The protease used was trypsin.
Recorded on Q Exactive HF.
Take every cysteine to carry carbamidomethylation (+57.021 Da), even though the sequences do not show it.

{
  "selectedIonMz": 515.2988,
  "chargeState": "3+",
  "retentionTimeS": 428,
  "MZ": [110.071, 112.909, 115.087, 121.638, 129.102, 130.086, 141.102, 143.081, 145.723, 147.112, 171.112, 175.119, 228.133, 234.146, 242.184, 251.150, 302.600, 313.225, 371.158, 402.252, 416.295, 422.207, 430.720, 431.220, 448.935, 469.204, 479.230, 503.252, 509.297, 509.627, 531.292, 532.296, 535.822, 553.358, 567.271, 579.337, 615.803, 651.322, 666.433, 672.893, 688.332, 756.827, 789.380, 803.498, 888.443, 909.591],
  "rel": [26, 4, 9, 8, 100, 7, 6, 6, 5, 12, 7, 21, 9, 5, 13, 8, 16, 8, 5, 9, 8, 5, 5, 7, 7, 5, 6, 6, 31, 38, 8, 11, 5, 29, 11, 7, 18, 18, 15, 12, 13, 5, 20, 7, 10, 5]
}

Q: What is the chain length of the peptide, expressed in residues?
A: Residue count: 13.

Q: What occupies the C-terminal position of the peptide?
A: The residue is arginine (R).

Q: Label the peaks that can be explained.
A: 175.119 y1; 416.295 y3; 553.358 y4; 666.433 y5; 803.498 y6; 402.252 y6++; 672.893 y11++; 448.935 y11+++; 430.720 b8-H2O++; 509.297 precursor-H2O+++; 509.627 precursor-NH3+++; 110.071 immonium H

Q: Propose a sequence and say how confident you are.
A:
* QAKEQGVHLHLKR, probability 99%